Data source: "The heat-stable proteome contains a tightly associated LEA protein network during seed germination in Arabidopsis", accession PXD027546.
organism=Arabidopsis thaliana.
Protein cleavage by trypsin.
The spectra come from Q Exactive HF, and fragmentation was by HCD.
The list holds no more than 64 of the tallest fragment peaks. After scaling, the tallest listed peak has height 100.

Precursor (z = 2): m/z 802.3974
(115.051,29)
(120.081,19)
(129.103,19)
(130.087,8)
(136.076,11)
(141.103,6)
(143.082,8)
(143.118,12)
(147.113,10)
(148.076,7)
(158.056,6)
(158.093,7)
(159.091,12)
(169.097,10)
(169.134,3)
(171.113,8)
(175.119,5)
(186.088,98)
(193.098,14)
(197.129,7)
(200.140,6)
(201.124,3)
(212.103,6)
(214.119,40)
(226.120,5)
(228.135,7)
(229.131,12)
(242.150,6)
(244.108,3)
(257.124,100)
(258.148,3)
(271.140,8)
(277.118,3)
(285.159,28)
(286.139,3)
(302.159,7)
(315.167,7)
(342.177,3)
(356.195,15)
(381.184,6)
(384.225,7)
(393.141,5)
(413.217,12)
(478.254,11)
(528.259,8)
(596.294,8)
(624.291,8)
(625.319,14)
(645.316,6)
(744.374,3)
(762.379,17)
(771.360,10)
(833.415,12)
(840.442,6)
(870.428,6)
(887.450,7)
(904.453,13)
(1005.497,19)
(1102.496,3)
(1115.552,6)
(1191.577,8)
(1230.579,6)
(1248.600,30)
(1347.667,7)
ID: [+43.0058]-AAAVGWTAAHFTTEK
Posterior probability: 90%
PTMs: carbamylation on the N-terminus
Share of listed intensity explained: 67%
Backbone bonds with an ion: 12 of 14
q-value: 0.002
Neutral mass: 1602.780 Da
Matched peaks:
115.051,b1+
120.081,imm F
129.103,y1-H2O+
130.087,y1-NH3+
143.082,int(AA)
143.118,int(AV-CO)
147.113,y1+
158.093,a2+
159.091,imm W
171.113,int(AV)
186.088,b2+
228.135,int(AVG)
229.131,a3+
242.150,int(AAV)
244.108,int(GW)
257.124,b3+
258.148,y2-H2O+
356.195,b4+
413.217,b5+
478.254,y4+
596.294,y10++
625.319,y5+
744.374,y6-H2O+
762.379,y6+
833.415,y7+
904.453,y8+
1005.497,y9+
1191.577,y10+
1230.579,y11-H2O+
1248.600,y11+
1347.667,y12+